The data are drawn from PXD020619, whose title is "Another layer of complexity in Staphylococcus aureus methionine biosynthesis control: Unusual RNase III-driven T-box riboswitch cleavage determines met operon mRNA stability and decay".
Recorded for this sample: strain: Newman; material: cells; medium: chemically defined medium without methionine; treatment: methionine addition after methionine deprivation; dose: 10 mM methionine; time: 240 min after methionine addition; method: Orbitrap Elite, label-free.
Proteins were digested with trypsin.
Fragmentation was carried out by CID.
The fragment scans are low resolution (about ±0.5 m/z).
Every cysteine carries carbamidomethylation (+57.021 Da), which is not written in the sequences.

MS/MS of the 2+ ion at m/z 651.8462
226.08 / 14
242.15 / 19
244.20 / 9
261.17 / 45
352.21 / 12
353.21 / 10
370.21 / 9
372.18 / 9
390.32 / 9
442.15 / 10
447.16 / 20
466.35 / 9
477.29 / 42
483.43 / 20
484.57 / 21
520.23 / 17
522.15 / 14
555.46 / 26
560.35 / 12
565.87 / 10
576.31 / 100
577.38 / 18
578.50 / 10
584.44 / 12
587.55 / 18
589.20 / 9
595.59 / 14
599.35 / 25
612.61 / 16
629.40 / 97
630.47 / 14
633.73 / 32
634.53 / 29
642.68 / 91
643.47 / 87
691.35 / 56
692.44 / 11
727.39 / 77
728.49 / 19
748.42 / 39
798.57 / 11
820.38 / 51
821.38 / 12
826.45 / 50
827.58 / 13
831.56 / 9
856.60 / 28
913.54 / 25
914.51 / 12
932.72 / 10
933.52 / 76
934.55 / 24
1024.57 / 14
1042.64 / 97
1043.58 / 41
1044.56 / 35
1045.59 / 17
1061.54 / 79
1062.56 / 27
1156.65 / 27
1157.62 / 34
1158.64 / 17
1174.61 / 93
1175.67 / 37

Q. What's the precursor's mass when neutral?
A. Result 1301.678 Da; calc: (m/z − 1.00728) × 2.

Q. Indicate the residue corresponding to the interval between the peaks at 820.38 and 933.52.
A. The gap equals 113.14 and corresponds to leucine or isoleucine (L/I), which has a residue mass of 113.08.

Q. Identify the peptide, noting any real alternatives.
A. KLQLEDVSENK
P(correct): 99%
Not ruled out: none

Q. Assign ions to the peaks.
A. 576.31 y(5) | 1042.64 b(9) | 1174.61 y(10) | 642.68 precursor-H2O²⁺ | 1061.54 y(9) | 727.39 b(6) | 933.52 y(8) | 691.35 y(6) | 820.38 y(7) | 826.45 b(7) | 261.17 y(2) | 477.29 y(4) | 1043.58 b(9) 13C | 1175.67 y(10) 13C | 1156.65 b(10) | 1062.56 y(9) 13C | 913.54 b(8) | 934.55 y(8) 13C | 483.43 b(4) | 242.15 b(2) | 728.49 b(6) 13C | 577.38 y(5) 13C | 1024.57 b(9)-H2O | 827.58 b(7) 13C | 584.44 a(5) | 914.51 b(8) 13C | 352.21 b(3)-H2O | 821.38 y(7) 13C | 692.44 y(6) 13C | 466.35 b(4)-NH3 | 372.18 y(3)-H2O | 390.32 y(3) | 370.21 b(3)

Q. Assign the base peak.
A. Identity of m/z 576.31: y(5) - the last 5 residues (VSENK), charge 1+.